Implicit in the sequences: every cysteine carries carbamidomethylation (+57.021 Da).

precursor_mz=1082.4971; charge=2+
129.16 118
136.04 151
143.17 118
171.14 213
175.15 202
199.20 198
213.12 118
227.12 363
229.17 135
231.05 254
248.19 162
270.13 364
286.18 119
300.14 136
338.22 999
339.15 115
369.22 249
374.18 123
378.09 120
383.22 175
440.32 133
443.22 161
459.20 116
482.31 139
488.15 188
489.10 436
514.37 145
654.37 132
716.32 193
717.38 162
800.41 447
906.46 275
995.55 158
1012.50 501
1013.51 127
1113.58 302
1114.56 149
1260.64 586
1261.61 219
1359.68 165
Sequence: QFDDLDAVFTPDAYIDYR (90%)
Monoisotopic mass: 2162.9797 Da
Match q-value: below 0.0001
Residues the ladder does not order: Q1-A7, P11-D12, A13-D16
Peak annotations: imm Y 136.04; y1 175.15; a2 248.19; y2 338.22; b3-NH3 374.18; b4-H2O 488.15; b4-NH3 489.10; b6-H2O 716.32; y6 800.41; y8-NH3 995.55; y8 1012.50; y8 13C 1013.51; y9 1113.58; y9 13C 1114.56; y10 1260.64; y10 13C 1261.61; y11 1359.68

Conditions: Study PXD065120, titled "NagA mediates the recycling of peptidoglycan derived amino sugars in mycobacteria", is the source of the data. organism=Mycolicibacterium smegmatis. Whole-cell proteomics of Mycobacterium smegmatis wild type and a nagA deletion mutant grown in 7H9 medium to mid-exponential phase. The study asks how loss of the GlcNAc-6-P deacetylase NagA changes cell wall related protein abundance. Sample details: material: whole cells; medium: Middlebrook 7H9; time: mid-exponential phase (OD600 0.8); genotype: wild type. Protease: trypsin. Instrument: Orbitrap Fusion. Fragment m/z values are accurate only to about 0.5.